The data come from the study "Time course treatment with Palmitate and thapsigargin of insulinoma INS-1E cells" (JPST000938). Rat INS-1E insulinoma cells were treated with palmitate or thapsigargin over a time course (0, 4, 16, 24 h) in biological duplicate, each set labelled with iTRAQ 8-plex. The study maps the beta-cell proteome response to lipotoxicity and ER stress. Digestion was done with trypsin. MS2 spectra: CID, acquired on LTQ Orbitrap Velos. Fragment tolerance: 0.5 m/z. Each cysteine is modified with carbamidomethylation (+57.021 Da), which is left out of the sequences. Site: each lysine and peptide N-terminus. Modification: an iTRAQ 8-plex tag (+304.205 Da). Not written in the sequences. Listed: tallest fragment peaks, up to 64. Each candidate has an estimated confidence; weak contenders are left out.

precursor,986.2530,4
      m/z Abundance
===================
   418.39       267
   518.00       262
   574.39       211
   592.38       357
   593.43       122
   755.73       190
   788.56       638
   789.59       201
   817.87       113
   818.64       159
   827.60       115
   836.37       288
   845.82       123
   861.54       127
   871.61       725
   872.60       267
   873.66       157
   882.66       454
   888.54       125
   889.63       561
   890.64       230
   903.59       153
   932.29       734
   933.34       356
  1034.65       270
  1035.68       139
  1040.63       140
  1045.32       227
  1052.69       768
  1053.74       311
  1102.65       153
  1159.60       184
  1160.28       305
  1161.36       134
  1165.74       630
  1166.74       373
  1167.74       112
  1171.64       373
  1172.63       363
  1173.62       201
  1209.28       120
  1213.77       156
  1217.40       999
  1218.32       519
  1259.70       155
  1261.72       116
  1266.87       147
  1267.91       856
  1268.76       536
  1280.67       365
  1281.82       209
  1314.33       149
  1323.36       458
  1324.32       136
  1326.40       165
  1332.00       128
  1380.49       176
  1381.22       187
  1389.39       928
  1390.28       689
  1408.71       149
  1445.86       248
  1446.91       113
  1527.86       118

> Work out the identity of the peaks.
y_4 903.59, y_11^2 882.66, y_12^2 932.29, y_14^2 1045.32, y_16^2 1159.60, y_17^2 1217.40, y_18^2 1267.91, y_18^3 845.82, y_19^2 1332.00, y_20^2 1389.39, y_21^2 1445.86, b_1 418.39, b_3 592.38, b_5 788.56, b_6 889.63, b_7 1052.69, b_8 1165.74, b_9 1280.67, b_10 1408.71, b_20^2 1261.72, b_3-H2O 574.39, b_6-H2O 871.61, b_7-H2O 1034.65, y_5 or b_16^2 1040.63, b_5+i 789.59, b_6-H2O+i 872.60, b_6+i 890.64, b_7-H2O+i 1035.68, b_7+i 1053.74, b_8+i 1166.74, b_9+i 1281.82

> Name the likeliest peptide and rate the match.
LSSPVTYIDQTDDNIIVETLNHEHYECK
P(correct): 90%

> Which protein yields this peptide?
Amine oxidase [flavin-containing] A (Maoa, P21396, Rattus norvegicus), residues 240 to 267.

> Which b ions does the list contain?
b1, b3, b5, b6, b7, b8, b9, b10 and b20.

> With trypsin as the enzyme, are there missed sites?
There are none.